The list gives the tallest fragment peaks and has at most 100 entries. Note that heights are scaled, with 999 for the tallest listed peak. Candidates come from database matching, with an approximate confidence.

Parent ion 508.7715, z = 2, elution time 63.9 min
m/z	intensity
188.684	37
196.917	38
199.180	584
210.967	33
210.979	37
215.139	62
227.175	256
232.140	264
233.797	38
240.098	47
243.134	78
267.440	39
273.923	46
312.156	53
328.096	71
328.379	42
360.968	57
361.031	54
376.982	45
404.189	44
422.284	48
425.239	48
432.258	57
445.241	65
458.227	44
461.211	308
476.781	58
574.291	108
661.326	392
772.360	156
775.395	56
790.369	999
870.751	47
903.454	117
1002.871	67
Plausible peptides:
1. IIESLGGN(deam)GR (confidence 98%)
PTMs: deamidation on N8
Formula: C42H73N13O16
Calculated monoisotopic mass: 1015.5298 Da
Precursor mass error: -1.4 ppm
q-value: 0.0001
From protein: Transcriptional regulator, AsnC family (CT1412, Q8KCK3)
Residues: 12-21
Residues whose order the peaks leave open: G7-N8, G9-R10
Annotated peaks: a(2) = 199.180 | internal IE-CO = 215.139 | b(2) = 227.175 | y(2) = 232.140 | internal IE = 243.134 | y(4) = 404.189 | b(4)-H2O = 425.239 | y(5) = 461.211 | y(6) = 574.291 | y(7) = 661.326 | y(8)-H2O = 772.360 | y(8) = 790.369 | y(9) = 903.454

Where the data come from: The origin of the sample is Chlorobaculum tepidum TLS. The sample: material: whole cell lysate; time: 40 hours post incubation. The peptides result from digestion with trypsin. Acquired with HCD fragmentation.